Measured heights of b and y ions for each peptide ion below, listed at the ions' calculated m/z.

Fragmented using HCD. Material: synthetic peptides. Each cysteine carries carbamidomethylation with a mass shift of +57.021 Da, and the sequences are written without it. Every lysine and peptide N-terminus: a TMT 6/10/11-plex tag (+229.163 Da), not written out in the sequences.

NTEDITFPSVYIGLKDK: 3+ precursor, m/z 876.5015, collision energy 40
[
344.2131 / 21 (b1)
376.2757 / 62 (y1)
424.7839 / 3 (y3++)
445.2608 / 9 (b2)
481.3260 / 3 (y4++)
491.3027 / 12 (y2)
509.8367 / 12 (y5++)
566.3787 / 6 (y6++)
574.3034 / 18 (b3)
647.9104 / 8 (y7++)
689.3303 / 100 (b4)
697.4446 / 2 (y8++)
740.9606 / 1 (y9++)
789.4870 / 11 (y10++)
802.4144 / 35 (b5)
848.5605 / 13 (y3)
863.0212 / 2 (y11++)
903.4621 / 49 (b6)
961.6447 / 6 (y4)
1018.6661 / 36 (y5)
1050.5305 / 35 (b7)
1126.6144 / 2 (b16++)
1131.7501 / 13 (y6)
1147.5833 / 2 (b8)
1234.6154 / 5 (b9)
1294.8135 / 14 (y7)
1333.6837 / 4 (b10)
1480.9139 / 3 (y9)
1496.7471 / 2 (b11)
1577.9667 / 9 (y10)
]

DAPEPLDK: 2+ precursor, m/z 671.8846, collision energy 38
[
345.1971 / 100 (b1)
351.2234 / 6 (y4++)
376.2757 / 98 (y1)
416.2343 / 59 (b2)
491.3027 / 16 (y2)
513.2870 / 7 (b3)
604.3867 / 4 (y3)
642.3297 / 29 (b4)
701.4395 / 48 (y4)
739.3824 / 2 (b5)
830.4821 / 3 (y5)
852.4664 / 3 (b6)
927.5349 / 20 (y6)
967.4934 / 16 (b7)
998.5720 / 12 (y7)
]

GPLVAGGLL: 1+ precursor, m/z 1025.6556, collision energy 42
[
287.1917 / 75 (b1)
384.2444 / 31 (b2)
497.3285 / 100 (b3)
596.3969 / 39 (b4)
667.4340 / 11 (b5)
724.4555 / 9 (b6)
781.4769 / 7 (b7)
]

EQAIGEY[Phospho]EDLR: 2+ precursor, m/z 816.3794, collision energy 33
[
175.1190 / 15 (y1)
288.2030 / 100 (y2)
359.2128 / 13 (b1)
403.2299 / 4 (y3)
487.2714 / 10 (b2)
558.3085 / 13 (b3)
671.3926 / 15 (b4)
728.4140 / 3 (b5)
775.3022 / 3 (y5)
857.4566 / 5 (b6)
961.3663 / 6 (y7)
1074.4503 / 2 (y8)
1145.4874 / 2 (y9)
1229.5288 / 1 (b8)
1344.5558 / 12 (b9)
1457.6399 / 1 (b10)
]

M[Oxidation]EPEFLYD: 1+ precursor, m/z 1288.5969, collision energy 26
[
377.2056 / 14 (b1)
506.2482 / 74 (b2)
603.3010 / 5 (b3)
732.3436 / 31 (b4)
783.3560 / 21 (y6)
879.4120 / 49 (b5)
912.3986 / 7 (y7)
992.4960 / 100 (b6)
1155.5593 / 96 (b7)
]

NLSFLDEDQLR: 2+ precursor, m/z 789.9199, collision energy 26
[
175.1190 / 31 (y1)
288.2030 / 3 (y2)
344.2131 / 27 (b1)
416.2616 / 100 (y3)
457.2972 / 30 (b2)
531.2885 / 21 (y4)
544.3292 / 17 (b3)
660.3311 / 82 (y5)
691.3976 / 15 (b4)
775.3581 / 9 (y6)
804.4817 / 18 (b5)
888.4421 / 8 (y7)
919.5087 / 79 (b6)
1035.5105 / 9 (y8)
1048.5513 / 19 (b7)
1122.5426 / 31 (y9)
1163.5781 / 68 (b8)
1235.6266 / 15 (y10)
1291.6367 / 14 (b9)
1404.7208 / 14 (b10)
]